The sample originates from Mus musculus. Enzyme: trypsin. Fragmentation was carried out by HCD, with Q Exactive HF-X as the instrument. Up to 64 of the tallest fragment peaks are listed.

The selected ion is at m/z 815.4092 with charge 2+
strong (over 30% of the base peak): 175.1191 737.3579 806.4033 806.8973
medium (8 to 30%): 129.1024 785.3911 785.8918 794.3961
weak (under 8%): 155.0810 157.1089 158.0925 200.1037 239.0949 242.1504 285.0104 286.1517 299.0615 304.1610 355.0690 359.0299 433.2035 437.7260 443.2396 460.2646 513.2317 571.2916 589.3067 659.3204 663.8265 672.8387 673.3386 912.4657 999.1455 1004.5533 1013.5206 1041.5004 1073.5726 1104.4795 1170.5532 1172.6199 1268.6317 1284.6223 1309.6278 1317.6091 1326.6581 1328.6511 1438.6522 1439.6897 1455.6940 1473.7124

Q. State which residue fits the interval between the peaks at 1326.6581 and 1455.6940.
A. Between the peaks lies a gap of 129.0359, matching glutamate (E), for which the residue mass is 129.0426.

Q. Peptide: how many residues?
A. Peptide length = 12 residues.

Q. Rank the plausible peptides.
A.
1) LQAQWEREERER, very strong

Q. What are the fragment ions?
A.
* 157.1089 = y1-H2O
* 158.0925 = y1-NH3
* 175.1191 = y1
* 200.1037 = int(QA)
* 242.1504 = b2
* 286.1517 = y2-H2O
* 304.1610 = y2
* 437.7260 = y6^2+
* 443.2396 = y3-NH3
* 460.2646 = y3
* 571.2916 = y4-H2O
* 589.3067 = y4
* 659.3204 = y9^2+
* 663.8265 = b10^2+
* 806.4033 = p-H2O^2+
* 806.8973 = p-NH3^2+
* 912.4657 = b7
* 1013.5206 = a8
* 1041.5004 = b8
* 1170.5532 = b9
* 1309.6278 = b10-NH3
* 1317.6091 = y9
* 1326.6581 = b10
* 1438.6522 = b11-NH3
* 1455.6940 = b11

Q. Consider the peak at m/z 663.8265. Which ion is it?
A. Identity of m/z 663.8265: b10^2+ - the first 10 residues (LQAQWEREER), charge 2+.

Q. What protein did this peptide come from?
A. Scaffold attachment factor B1 (Safb, D3YXK2), residues 654 to 665.

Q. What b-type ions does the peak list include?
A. b2, b7, b8, b9, b10 and b11.

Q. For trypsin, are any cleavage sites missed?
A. The number of missed sites is 2: after R7 and R10.